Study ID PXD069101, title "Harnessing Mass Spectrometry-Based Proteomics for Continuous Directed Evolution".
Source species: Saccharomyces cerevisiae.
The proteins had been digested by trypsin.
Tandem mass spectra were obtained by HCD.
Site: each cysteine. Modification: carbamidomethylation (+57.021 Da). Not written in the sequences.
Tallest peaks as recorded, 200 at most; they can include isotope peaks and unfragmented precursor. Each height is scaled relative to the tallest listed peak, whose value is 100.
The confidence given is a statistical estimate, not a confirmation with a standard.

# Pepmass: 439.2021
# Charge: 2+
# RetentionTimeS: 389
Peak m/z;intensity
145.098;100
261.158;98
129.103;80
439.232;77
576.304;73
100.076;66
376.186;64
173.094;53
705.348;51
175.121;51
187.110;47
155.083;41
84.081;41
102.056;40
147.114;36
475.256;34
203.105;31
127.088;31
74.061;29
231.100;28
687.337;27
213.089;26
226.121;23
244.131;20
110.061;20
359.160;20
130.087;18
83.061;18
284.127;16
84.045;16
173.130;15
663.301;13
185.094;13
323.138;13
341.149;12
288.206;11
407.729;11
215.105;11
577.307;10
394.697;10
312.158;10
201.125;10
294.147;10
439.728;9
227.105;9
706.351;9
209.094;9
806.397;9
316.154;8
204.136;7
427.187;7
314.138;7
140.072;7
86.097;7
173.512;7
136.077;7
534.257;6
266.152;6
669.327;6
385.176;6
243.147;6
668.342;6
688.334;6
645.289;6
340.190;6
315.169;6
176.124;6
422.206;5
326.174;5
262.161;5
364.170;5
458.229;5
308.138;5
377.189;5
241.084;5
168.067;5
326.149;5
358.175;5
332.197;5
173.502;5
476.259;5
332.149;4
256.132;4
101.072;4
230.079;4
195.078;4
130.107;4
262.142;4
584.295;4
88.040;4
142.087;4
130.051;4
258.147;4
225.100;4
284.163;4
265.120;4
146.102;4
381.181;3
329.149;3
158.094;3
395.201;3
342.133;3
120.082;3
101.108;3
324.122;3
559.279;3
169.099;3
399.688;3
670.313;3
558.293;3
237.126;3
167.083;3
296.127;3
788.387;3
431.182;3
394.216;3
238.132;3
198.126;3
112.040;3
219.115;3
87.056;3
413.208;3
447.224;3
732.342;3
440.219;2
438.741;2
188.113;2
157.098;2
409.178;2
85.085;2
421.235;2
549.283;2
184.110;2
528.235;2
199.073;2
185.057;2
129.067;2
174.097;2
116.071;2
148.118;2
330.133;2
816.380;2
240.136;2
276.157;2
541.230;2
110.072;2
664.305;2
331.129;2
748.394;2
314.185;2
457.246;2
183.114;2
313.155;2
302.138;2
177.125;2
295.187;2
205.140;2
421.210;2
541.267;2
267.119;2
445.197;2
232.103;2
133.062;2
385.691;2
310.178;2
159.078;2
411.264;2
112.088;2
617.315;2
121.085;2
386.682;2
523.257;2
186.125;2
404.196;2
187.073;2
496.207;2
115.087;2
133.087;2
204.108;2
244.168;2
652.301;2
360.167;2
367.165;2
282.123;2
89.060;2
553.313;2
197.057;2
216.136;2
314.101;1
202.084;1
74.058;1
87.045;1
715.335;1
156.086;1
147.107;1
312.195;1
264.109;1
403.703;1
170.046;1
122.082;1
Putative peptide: DVESDQGK - 90%
Monoisotopic mass: 876.3825 Da
Precursor mass error: +8.1 ppm
Explained intensity: 19%
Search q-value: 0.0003
Organism: Saccharomyces cerevisiae
Residues the ladder does not order: D1-V2
Peak identities: 147.114 [y1], 204.136 [y2], 332.197 [y3], 447.224 [y4], 534.257 [y5], 663.301 [y6], 215.105 [b2], 431.182 [b4], 129.103 [y1-H2O], 130.087 [y1-NH3], 186.125 [y2-H2O], 314.185 [y3-H2O], 315.169 [y3-NH3], 645.289 [y6-H2O], 88.040 [a1], 187.110 [a2], 316.154 [a3], 84.045 [E-H2O immonium], 84.081 [K-NH3 immonium], 101.072 [Q immonium], 101.108 [K immonium], 102.056 [E immonium], 85.085 [K-NH3 immonium M+1], 130.107 [y1-H2O M+1], 148.118 [y1 M+1], 188.113 [a2 M+1], 205.140 [y2 M+1], 664.305 [y6 M+1]
Further peaks fit a co-eluting peptide: ATETVDNK (2+), giving 173.094 [b2], 261.158 [y2], 302.138 [b3], 376.186 [y3], 475.256 [y4], 576.304 [y5], 705.348 [y6], 806.397 [y7]